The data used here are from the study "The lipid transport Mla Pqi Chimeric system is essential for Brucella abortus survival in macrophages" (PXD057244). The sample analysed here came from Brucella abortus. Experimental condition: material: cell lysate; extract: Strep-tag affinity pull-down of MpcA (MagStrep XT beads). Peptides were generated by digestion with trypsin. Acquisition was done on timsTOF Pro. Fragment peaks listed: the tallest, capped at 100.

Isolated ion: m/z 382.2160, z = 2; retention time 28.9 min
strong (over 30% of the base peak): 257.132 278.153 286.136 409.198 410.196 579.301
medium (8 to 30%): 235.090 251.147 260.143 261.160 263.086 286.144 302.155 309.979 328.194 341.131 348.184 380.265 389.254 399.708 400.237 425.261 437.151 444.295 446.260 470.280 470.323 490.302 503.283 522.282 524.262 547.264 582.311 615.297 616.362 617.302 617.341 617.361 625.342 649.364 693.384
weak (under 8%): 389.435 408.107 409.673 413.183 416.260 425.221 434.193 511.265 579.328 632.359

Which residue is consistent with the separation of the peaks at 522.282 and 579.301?
Gap 57.019: glycine (G), residue mass 57.021.

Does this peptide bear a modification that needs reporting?
No reportable modification.

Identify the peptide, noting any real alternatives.
AIGLMMK [very likely]

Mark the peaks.
* 260.143 = y2-H2O
* 278.153 = y2
* 302.155 = internal GLM
* 409.198 = y3
* 522.282 = y4
* 579.301 = y5

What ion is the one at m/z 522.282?
m/z 522.282 is due to y4, that is, the last 4 residues (LMMK), charge 1+.

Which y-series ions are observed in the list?
y2, y3, y4 and y5.

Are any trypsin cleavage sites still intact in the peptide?
No missed sites.

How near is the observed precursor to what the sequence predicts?
Expected m/z 382.2139; deviation +5.6 ppm.